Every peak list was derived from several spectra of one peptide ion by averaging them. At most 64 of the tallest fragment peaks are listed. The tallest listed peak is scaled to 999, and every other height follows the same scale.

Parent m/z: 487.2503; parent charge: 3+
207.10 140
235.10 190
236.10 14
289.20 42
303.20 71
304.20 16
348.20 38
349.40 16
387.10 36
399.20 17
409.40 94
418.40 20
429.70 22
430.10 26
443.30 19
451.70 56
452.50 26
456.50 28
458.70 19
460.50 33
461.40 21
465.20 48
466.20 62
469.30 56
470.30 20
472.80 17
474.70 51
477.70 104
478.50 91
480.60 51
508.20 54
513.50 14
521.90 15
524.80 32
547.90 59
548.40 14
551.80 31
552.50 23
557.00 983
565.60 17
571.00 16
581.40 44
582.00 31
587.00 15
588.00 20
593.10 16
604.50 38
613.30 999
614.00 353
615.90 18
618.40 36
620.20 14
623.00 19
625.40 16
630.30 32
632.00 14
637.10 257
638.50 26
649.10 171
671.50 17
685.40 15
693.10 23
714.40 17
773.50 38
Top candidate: YALPIHM[Oxidation]SLENR
Confidence in the match: almost certain
Mods: oxidation on M7 | Formula: C64H102N18O19S | Monoisotopic mass: 1458.7289 Da | Intensity explained: 56% | Bond coverage: 7 of 11 | Taxon: Schizosaccharomyces pombe
Peaks accounted for: 207.10 -> a2, 235.10 -> b2, 289.20 -> y2, 409.40 -> y10 3+, 451.70 -> y7 2+, 465.20 -> b8 2+, 557.00 -> y9 2+, 613.30 -> y10 2+, 618.40 -> y5, 649.10 -> y11 2+

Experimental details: The sample is from Schizosaccharomyces pombe. MS2 fragmentation method: CID. Fragment tolerance: 0.5 m/z.